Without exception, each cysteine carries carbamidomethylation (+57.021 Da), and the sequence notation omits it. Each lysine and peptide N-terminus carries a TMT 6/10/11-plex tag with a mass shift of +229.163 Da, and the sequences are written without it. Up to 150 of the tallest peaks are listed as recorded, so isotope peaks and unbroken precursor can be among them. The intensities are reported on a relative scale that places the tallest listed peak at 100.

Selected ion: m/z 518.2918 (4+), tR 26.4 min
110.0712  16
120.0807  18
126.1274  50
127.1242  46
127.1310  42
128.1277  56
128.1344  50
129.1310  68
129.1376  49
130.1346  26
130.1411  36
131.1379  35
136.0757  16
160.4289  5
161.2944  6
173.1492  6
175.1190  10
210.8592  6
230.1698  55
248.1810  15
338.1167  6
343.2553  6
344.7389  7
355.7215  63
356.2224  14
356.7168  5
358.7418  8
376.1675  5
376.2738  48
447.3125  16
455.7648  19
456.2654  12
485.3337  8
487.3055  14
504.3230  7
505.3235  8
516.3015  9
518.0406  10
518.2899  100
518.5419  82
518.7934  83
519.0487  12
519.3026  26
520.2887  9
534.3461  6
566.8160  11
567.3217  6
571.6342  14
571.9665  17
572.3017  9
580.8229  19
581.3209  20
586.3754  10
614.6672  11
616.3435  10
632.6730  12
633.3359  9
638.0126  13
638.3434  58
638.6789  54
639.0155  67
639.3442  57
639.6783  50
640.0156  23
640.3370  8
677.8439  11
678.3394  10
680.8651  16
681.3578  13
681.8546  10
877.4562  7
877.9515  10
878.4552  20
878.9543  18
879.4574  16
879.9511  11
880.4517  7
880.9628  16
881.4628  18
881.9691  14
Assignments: none made
Possible identities: not identified
Neutral mass: 2069.138 Da

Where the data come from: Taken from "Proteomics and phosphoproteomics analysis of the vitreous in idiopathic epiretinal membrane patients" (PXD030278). Material from Homo sapiens was analysed. Experimental condition: material: vitreous humor. Protease used: trypsin. Recorded with HCD fragmentation (instrument: Orbitrap Exploris 480).